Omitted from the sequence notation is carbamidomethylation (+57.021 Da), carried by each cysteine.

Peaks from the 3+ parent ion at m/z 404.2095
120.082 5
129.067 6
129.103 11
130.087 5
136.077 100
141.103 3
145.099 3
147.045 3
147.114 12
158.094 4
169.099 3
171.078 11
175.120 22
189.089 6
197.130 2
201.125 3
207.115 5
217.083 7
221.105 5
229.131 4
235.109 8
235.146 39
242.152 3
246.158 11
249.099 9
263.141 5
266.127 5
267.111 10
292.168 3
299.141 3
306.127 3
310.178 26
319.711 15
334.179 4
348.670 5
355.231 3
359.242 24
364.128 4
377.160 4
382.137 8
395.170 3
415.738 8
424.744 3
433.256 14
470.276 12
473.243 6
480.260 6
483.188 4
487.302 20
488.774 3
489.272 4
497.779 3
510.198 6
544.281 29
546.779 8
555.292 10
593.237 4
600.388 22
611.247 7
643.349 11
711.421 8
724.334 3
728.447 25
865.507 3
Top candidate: TDEHQLQLAR (prob. 99%)
Formula: C50H83N17O18
Monoisotopic mass: 1209.6102 Da
Precursor mass error: -2.9 ppm
Bond coverage: 9 of 9
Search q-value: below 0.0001
Protein: THO complex subunit 5 homolog (LOC113499002, A0A7E5W3A9)
Location: 179-188
Taxon: Trichoplusia ni
Neutral mass: 1209.607 Da
Stretches of unproven order: none
Peaks accounted for:
728.45  y6
359.24  y3
175.12  y1
600.39  y5
487.30  y4
433.26  y7²⁺
470.28  y4-NH3
246.16  y2
555.29  y9²⁺
711.42  y6-NH3
382.14  int(DEH)
546.78  y9-NH3²⁺
611.25  b5
217.08  b2
189.09  a2
510.20  int(DEHQ)
593.24  b5-H2O
377.16  int(EHQ-H2O)
229.13  y2-NH3
364.13  int(DEH-H2O)
158.09  y1-NH3
483.19  b4
489.27  y8-H2O²⁺ iso1
865.51  y7
424.74  y7-NH3²⁺
488.77  y8-H2O²⁺
497.78  y8²⁺
306.13  b5²⁺
724.33  b6
395.17  int(EHQ)

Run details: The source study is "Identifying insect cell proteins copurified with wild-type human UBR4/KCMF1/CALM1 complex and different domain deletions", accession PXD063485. The specimen is from Trichoplusia ni. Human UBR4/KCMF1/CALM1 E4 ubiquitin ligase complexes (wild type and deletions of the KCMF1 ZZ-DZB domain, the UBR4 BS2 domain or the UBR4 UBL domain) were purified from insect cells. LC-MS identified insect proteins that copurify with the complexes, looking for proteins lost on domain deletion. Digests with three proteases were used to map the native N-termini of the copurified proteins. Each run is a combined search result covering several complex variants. The sample: strain: High Five cells; material: purified recombinant human UBR4/KCMF1/CALM1 complex with copurified insect proteins; extract: HisTrap affinity and size-exclusion purification. The proteins underwent trypsin digestion. Mass spectrometer Orbitrap Exploris 480, fragmentation HCD.